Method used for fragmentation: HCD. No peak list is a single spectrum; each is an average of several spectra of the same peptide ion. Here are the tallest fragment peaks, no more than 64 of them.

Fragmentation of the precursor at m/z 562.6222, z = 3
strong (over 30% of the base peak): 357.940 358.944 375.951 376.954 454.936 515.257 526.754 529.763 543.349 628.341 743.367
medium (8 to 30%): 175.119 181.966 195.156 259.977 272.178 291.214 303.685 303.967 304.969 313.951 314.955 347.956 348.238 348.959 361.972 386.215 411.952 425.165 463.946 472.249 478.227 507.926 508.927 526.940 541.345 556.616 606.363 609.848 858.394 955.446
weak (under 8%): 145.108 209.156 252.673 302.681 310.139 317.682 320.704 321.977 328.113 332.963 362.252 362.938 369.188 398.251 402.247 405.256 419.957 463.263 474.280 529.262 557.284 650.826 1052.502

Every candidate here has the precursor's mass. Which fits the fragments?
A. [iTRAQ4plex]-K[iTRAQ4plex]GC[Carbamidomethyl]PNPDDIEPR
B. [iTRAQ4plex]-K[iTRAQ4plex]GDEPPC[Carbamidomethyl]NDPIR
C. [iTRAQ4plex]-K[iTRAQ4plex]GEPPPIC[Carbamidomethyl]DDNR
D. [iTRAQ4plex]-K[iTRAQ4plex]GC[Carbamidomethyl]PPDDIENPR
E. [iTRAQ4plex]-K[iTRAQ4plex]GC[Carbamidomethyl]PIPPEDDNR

Selected: D, [iTRAQ4plex]-K[iTRAQ4plex]GC[Carbamidomethyl]PPDDIENPR. Number of matched b and y ions: 9 for A, 2 for B, 2 for C, 15 for D and 7 for E.

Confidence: confident, 99%
Fragment matches: 175.119 [y1], 386.215 [y3], 515.257 [y4], 628.341 [y5], 743.367 [y6], 858.394 [y7], 955.446 [y8], 478.227 [y8^2], 1052.502 [y9], 526.754 [y9^2], 209.156 [b1^2], 317.682 [b3^2], 472.249 [b6^2], 529.763 [b7^2], 650.826 [b9^2], 369.188 [y3-17], 606.363 [a3], 556.616 [precursor-18^3], 310.139 [internal-PPD], 328.113 [internal-PDD], 425.165 [internal-PPDD], 145.108 [cleaved tag]